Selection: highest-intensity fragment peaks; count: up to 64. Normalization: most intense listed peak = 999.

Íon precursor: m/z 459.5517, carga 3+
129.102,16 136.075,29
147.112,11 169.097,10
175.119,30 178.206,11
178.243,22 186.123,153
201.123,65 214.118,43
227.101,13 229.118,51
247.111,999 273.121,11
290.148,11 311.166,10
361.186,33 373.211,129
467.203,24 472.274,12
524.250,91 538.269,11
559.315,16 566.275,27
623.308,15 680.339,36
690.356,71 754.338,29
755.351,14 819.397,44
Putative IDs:
1) GSNHAVMGVYADR (confidence 0.99)
Modifications: none; Elemental formula: C57H89N19O19S; Monoisotopic mass: 1375.6303 Da; Cleavages seen: 8 of 12; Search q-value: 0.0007; Protein match: Uncharacterized protein (I4F81_012135, A0ACC3CHT5); Residues: 285-297
Peak assignments:
129.102,16(?) 136.075,29(immonium Y)
147.112,11(?) 169.097,10(?)
175.119,30(y1) 178.206,11(?)
178.243,22(?) 186.123,153(?)
201.123,65(?) 214.118,43(?)
227.101,13(?) 229.118,51(?)
247.111,999(?) 273.121,11(y2-NH3)
290.148,11(y2) 311.166,10(?)
361.186,33(y3) 373.211,129(?)
467.203,24(b5) 472.274,12(?)
524.250,91(y4) 538.269,11(?)
559.315,16(?) 566.275,27(b6)
623.308,15(?) 680.339,36(y6)
690.356,71(?) 754.338,29(b8)
755.351,14(?) 819.397,44(?)
Likely co-fragmented peptide: VEMSVPEK/2 at m/z 459.73, with 147.112 -> y1 | 229.118 -> b2 | 373.211 -> y3 | 559.315 -> y5 | 690.356 -> y6 | 819.397 -> y7

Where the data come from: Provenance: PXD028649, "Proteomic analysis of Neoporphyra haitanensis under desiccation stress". The biological material was derived from Pyropia haitanensis. Recorded for this sample: material: thalli; treatment: desiccation to 5% relative water content. The protease used was trypsin. The fragmentation method was HCD, and the measurements were made on Orbitrap Fusion Lumos.